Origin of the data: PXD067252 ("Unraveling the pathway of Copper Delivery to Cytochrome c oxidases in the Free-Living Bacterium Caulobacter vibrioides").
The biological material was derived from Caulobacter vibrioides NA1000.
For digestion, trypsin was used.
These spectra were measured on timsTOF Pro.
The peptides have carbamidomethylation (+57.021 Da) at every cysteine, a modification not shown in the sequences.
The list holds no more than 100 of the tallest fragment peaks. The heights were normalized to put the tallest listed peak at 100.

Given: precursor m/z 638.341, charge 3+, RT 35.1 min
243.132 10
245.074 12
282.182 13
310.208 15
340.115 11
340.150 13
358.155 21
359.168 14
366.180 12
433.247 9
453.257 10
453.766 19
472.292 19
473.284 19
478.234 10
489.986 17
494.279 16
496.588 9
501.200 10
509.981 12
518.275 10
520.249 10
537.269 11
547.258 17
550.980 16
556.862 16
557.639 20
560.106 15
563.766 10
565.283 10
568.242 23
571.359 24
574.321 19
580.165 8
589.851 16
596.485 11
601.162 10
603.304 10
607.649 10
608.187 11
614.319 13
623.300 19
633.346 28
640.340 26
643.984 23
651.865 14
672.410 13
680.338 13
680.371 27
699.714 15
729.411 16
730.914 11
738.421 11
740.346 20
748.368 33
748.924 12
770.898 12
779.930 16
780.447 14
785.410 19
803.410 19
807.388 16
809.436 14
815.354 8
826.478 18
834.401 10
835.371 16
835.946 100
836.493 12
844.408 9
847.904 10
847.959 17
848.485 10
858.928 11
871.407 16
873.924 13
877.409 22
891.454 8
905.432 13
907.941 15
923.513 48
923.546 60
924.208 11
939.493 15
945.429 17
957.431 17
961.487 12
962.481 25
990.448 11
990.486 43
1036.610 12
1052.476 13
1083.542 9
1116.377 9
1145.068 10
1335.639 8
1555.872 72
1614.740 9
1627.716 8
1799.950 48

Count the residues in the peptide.
It has 18 residues.

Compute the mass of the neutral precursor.
1912.001 Da, found by subtracting 1.00728 from the m/z and multiplying the difference by 3.

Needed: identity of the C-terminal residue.
R (arginine).

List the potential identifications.
LEDPVADHLPPGTVVPTR
Confidence: 99%
Runners-up: -

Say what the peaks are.
y4: 472.292
y5: 571.359
y6: 672.410
y7: 729.411
y8: 826.478
y9: 923.546
y10: 1036.610
y13^2: 680.371
y15: 1555.872
y16^2: 835.946
y17: 1799.950
b2: 243.132
b3: 358.155
b7: 740.346
b8: 877.409
b9: 990.486
b15^2: 770.898
y8-NH3: 809.436
y9-H2O^2: 453.257
y17-H2O^2: 891.454
b3-H2O: 340.150
internal-DHL: 366.180
internal-PVADH: 520.249

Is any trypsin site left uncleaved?
There are none.

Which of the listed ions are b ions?
b2, b3, b7, b8, b9 and b15.

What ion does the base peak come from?
That peak, m/z 835.946, is y16^2: the last 16 residues (DPVADHLPPGTVVPTR), charge 2+.

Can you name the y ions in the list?
y4, y5, y6, y7, y8, y9, y10, y13, y15, y16 and y17.